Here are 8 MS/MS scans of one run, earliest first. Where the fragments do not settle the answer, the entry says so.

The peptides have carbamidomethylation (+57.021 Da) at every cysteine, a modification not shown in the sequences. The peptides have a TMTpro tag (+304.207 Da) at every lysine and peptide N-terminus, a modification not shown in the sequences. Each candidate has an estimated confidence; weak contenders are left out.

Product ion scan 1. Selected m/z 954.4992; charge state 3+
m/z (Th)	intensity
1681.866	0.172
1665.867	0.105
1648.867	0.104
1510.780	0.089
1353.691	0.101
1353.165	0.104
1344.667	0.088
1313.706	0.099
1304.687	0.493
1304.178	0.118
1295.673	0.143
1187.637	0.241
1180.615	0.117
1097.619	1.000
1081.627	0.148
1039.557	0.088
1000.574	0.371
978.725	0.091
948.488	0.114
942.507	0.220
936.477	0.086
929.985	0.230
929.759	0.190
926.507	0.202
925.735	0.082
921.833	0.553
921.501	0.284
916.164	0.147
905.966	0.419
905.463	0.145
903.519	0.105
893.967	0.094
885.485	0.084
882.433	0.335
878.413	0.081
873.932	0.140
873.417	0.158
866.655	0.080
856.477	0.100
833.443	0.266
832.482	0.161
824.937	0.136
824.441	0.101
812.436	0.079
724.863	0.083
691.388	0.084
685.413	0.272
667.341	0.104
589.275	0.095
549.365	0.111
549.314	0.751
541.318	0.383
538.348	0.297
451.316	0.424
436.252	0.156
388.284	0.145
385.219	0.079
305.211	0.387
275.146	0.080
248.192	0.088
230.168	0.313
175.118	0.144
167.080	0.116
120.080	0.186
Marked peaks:
451.316 → y1
538.348 → y2
685.413 → y3
832.482 → y4
903.519 → y5
1000.574 → y6
1097.619 → y7
549.314 → y7^2
1681.866 → y13
436.252 → b1
667.341 → b7^2
882.433 → b11^2
1295.673 → y9-17
1510.780 → y11-17
1081.627 → b5-98
541.318 → b5-98^2
1665.867 → b11-98
833.443 → b11-98^2
873.417 → b11-18^2
921.501 → prec-98^3
948.488 → prec-17^3
120.080 → F immonium
305.211 → whole tag
921.833 → prec-98^3 M+1
Rank 1: MGSKS[Phospho]PGNTSQPPAFFSK as its M+1 isotope
Estimated probability: 0.95
Other candidates: MGS[Phospho]KSPGNTSQPPAFFSK as its M+1 isotope (prob. 0.05)
Localization is not certain.
Intensity explained: 55%
Bonds covered: 10 of 17
Measured neutral mass: 2860.476 Da (M+1 peak)

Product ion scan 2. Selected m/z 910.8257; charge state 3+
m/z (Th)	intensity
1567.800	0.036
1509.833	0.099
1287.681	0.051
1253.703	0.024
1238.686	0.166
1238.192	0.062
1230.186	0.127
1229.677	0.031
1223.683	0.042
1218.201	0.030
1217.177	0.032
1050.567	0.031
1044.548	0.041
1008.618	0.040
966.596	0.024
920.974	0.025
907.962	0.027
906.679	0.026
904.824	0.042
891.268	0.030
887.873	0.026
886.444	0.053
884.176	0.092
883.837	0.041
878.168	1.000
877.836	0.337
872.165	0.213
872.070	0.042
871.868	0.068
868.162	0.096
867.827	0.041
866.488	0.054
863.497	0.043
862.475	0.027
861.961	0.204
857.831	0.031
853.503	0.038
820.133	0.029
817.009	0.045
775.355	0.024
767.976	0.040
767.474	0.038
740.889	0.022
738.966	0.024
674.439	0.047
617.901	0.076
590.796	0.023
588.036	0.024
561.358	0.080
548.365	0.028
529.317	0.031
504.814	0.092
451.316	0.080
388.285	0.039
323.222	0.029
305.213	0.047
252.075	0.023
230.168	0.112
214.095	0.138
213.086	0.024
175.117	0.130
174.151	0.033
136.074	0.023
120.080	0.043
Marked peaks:
175.117 → y1
529.317 → y4
1008.618 → b4
504.814 → b4^2
561.358 → b5^2
617.901 → b6^2
674.439 → b7^2
738.966 → b8^2
767.474 → b9^2
817.009 → b10^2
877.836 → prec-98^3
904.824 → prec-17^3
305.213 → whole tag
767.976 → b9^2 M+1
878.168 → prec-98^3 M+1
Rank 1: KGVDLLLEGVQGESS[Phospho]PTRR as its M+1 isotope
Estimated probability: 0.70
Other candidates: KGVDLLLEGVQGES[Phospho]SPTRR as its M+1 isotope (prob. 0.20)
Localization is not certain.
Measured neutral mass: 2729.455 Da (M+1 peak)

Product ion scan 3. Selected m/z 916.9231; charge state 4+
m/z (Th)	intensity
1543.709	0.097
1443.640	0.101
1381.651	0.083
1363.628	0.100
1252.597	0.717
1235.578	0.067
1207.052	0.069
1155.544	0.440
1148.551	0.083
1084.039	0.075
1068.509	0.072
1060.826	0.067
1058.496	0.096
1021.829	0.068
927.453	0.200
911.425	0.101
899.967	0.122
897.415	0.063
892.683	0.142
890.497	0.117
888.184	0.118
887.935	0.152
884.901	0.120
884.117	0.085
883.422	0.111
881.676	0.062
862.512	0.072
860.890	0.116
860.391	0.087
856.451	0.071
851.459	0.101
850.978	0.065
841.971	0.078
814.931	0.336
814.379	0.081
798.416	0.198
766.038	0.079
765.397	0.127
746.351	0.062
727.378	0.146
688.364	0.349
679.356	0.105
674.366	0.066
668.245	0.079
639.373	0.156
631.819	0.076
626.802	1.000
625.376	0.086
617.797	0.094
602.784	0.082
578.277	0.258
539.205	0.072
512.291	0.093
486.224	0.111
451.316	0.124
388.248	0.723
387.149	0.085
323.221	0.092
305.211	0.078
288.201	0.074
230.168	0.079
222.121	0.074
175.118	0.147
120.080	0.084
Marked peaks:
175.118 → y1
288.201 → y2
512.291 → y4
727.378 → y6
798.416 → y7
927.453 → y8
1058.496 → y9
1155.544 → y10
578.277 → y10^2
1252.597 → y11
626.802 → y11^2
1381.651 → y12
486.224 → b1
631.819 → b8^2
688.364 → b9^2
765.397 → b11^2
814.931 → b12^2
1235.578 → y11-17
617.797 → y11-18^2
1363.628 → y12-18
639.373 → b9-98^2
679.356 → b9-18^2
856.451 → b13-18^2
899.967 → b14-98^2
387.149 → int(PSSD)
305.211 → whole tag
Rank 1: T[Phospho]PPRDLPTIPGVTS[Phospho]PSSDEPPMEASQSHLR as its M+1 isotope
Estimated probability: 0.60
Other candidates: T[Phospho]PPRDLPTIPGVT[Phospho]SPSSDEPPMEASQSHLR as its M+1 isotope (prob. 0.35)
Localization is not certain.
Measured neutral mass: 3663.663 Da (M+1 peak)

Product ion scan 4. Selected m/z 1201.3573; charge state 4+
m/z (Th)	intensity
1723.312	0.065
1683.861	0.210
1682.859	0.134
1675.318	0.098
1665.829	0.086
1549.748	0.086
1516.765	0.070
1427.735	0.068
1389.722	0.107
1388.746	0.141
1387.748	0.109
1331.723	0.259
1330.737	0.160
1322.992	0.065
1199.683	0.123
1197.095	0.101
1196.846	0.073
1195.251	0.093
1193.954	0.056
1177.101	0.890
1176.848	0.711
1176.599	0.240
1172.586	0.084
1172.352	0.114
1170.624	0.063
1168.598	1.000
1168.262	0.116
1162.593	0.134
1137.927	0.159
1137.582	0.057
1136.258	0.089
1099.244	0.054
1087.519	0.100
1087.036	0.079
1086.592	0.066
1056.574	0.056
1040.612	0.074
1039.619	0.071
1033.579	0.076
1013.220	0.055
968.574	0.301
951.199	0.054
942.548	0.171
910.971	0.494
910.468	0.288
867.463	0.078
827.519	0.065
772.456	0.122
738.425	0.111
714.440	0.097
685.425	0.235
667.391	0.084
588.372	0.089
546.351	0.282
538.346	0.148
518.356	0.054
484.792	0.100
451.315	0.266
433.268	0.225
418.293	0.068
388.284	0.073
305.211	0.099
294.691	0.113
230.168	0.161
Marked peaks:
451.315 → y1
538.346 → y2
667.391 → y3
738.425 → y4
867.463 → y5
418.293 → b1
1033.579 → b7
951.199 → b17^3
1013.220 → b19^3
1099.244 → b21^3
1137.582 → b22^3
1170.624 → b23^3
1176.599 → prec-98^4
1196.846 → prec-17^4
305.211 → whole tag
1176.848 → prec-98^4 M+1
1177.101 → prec-98^4 M+2
1197.095 → prec-17^4 M+1
Rank 1: LLSESAQPLKKVEEEQEADEEDVS[Phospho]EEEAESK as its M+1 isotope
Estimated probability: 0.60
Other candidates: LLS[Phospho]ESAQPLKKVEEEQEADEEDVSEEEAESK as its M+1 isotope (prob. 0.15); LLSES[Phospho]AQPLKKVEEEQEADEEDVSEEEAESK as its M+1 isotope (prob. 0.10)
Localization is not certain.
Measured neutral mass: 4801.400 Da (M+1 peak)

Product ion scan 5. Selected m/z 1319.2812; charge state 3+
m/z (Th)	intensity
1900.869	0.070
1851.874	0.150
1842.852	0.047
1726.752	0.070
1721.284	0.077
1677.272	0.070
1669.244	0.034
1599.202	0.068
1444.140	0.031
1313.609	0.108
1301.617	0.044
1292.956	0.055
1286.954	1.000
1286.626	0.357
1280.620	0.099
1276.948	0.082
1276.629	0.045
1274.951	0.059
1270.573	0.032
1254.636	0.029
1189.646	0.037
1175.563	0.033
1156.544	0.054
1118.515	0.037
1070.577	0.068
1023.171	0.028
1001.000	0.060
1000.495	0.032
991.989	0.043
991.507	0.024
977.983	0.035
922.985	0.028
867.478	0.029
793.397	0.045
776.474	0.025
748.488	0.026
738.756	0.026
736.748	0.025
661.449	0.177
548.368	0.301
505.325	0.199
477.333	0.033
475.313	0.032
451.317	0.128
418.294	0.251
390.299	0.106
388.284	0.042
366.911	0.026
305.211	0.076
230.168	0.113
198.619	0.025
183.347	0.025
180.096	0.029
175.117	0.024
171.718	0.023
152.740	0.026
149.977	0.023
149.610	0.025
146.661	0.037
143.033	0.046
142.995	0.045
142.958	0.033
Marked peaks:
451.317 → y1
548.368 → y2
661.449 → y3
776.474 → y4
1070.577 → y6
1001.000 → y15^2
1175.563 → y18^2
418.294 → b1
505.325 → b2
991.989 → y15-18^2
1677.272 → y29-98^2
1301.617 → b23-98^2
1599.202 → b28-98^2
390.299 → a1
477.333 → a2
1286.626 → prec-98^3
1313.609 → prec-17^3
305.211 → whole tag
1286.954 → prec-98^3 M+1
Rank 1: LSPPSSSAASS[Phospho]YSFSDLN[Deamidated]STRGDADMYDLPK
Estimated probability: 0.15
Other candidates: LSPPSSSAASS[Phospho]YSFSDLNSTRGDADMYDLPK as its M+1 isotope (prob. 0.15); LSPPSSSAASSYS[Phospho]FSDLNSTRGDADMYDLPK as its M+1 isotope (prob. 0.10); LSPPSS[Phospho]SAASSYSFSDLNSTRGDADMYDLPK as its M+1 isotope (prob. 0.10)
Measured neutral mass: 3954.822 Da

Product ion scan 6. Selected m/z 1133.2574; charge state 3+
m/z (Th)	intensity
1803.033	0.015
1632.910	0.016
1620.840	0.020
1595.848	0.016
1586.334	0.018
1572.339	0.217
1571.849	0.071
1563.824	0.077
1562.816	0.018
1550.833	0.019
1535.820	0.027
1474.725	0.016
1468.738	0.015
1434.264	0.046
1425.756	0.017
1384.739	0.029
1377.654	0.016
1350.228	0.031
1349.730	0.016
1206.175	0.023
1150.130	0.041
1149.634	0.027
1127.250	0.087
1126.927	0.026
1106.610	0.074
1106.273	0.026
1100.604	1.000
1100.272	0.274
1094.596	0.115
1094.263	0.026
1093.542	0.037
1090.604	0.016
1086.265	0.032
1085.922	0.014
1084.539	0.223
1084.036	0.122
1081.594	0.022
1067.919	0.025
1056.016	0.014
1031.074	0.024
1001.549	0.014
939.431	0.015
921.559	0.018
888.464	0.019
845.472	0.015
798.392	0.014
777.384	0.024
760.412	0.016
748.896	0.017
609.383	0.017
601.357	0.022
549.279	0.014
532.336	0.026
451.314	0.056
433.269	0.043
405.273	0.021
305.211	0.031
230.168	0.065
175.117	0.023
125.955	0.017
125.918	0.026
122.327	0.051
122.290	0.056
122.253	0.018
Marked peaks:
451.314 → y1
609.383 → y3
921.559 → y6
1632.910 → y12
845.472 → y13^2
1803.033 → y14
1149.634 → y19^2
1206.175 → y20^2
1349.730 → y23^2
433.269 → b1
532.336 → b2
601.357 → b3-98
888.464 → b6-98
1001.549 → b7-98
748.896 → b12-98^2
405.273 → a1
1100.272 → prec-98^3
1126.927 → prec-18^3
1127.250 → prec-17^3
305.211 → whole tag
1100.604 → prec-98^3 M+1
1150.130 → y19^2 M+1
1350.228 → y23^2 M+1
Rank 1: QVS[Phospho]ASELHTSGILGPETLRDLAQGTK as its M+1 isotope
Estimated probability: 0.85
Other candidates: QVSAS[Phospho]ELHTSGILGPETLRDLAQGTK as its M+1 isotope (prob. 0.05)
Localization is not certain.
Intensity explained: 52%
Bonds covered: 11 of 25
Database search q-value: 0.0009
Measured neutral mass: 3396.750 Da (M+1 peak)

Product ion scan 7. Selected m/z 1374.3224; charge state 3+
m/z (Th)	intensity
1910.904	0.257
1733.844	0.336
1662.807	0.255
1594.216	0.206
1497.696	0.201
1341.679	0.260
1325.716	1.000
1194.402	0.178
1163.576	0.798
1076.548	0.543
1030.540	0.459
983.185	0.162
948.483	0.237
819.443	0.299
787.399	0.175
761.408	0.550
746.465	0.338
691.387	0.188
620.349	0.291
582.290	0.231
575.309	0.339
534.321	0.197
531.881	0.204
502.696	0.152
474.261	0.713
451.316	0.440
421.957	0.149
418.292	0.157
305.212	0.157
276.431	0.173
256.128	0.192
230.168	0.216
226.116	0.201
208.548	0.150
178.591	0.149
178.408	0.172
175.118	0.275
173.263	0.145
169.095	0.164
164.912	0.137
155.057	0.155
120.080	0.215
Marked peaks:
175.118 → y1
474.261 → y4
575.309 → y5
761.408 → y7
1030.540 → y10
620.349 → b3
691.387 → b4
819.443 → b5
948.483 → b6
1076.548 → b8
1163.576 → b9
1662.807 → b14
1733.844 → b15
169.095 → int(PA)
226.116 → int(PQ)
256.128 → int(ASP)
305.212 → whole tag
Rank 1: DISAQEGASPASLMAMGTTSPQLSLSSS[Phospho]PTASVTPTTR as its M+1 isotope
Estimated probability: 0.50
Other candidates: DISAQEGASPASLMAMGTTSPQLSLSS[Phospho]SPTASVTPTTR as its M+1 isotope (prob. 0.10); DISAQEGASPASLMAMGTTS[Phospho]PQLSLSSSPTASVTPTTR as its M+1 isotope (prob. 0.10); DISAQEGASPASLMAMGTTSPQLSLS[Phospho]SSPTASVTPTTR as its M+1 isotope (prob. 0.10)
Localization is not certain.
Measured neutral mass: 4119.945 Da (M+1 peak)

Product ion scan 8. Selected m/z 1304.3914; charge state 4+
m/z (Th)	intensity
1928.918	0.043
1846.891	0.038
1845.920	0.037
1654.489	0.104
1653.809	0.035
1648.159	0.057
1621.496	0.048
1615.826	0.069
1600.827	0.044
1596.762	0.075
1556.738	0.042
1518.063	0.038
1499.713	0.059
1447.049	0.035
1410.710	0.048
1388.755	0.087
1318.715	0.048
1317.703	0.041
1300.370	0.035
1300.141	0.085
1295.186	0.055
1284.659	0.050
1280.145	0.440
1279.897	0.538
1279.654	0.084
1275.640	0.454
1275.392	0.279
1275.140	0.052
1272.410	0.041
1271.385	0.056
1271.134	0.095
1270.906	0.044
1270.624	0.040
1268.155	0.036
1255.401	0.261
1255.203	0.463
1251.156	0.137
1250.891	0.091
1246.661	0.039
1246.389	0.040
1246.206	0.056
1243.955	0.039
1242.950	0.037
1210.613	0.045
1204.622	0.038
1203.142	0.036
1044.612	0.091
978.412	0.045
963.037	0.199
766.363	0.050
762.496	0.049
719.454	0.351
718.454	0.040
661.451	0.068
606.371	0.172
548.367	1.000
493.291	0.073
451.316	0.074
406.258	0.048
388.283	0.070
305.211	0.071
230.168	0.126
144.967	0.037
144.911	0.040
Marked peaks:
451.316 → y1
548.367 → y2
661.451 → y3
963.037 → y12^2
406.258 → b1
493.291 → b2
606.371 → b3
719.454 → b4
1044.612 → b7
1388.755 → b10
1600.827 → b12
1268.155 → b17^2
1410.710 → b20-98^2
1279.654 → prec-98^4
305.211 → whole tag
1279.897 → prec-98^4 M+1
1280.145 → prec-98^4 M+2
Rank 1: TSLLPIDETNPDLEEKMESS[Phospho]FGS[Phospho]PSKQESSESLPK as its M+1 isotope
Estimated probability: 0.35
Other candidates: TSLLPIDETNPDLEEKMES[Phospho]SFGS[Phospho]PSKQESSESLPK as its M+1 isotope (prob. 0.35)
Localization is not certain.
Measured neutral mass: 5213.536 Da (M+1 peak)

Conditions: The study covers Homo sapiens and Bos taurus. Conditions of this sample: strain: Expi293; material: cell line tryptic peptides; treatment: pooled quench conditions; extract: phosphopeptide enriched (Zr IMAC); pooled channels: Tris, hydroxylamine, methylamine quench. Cleaved with trypsin. How were the spectra acquired? On Orbitrap Ascend, using HCD.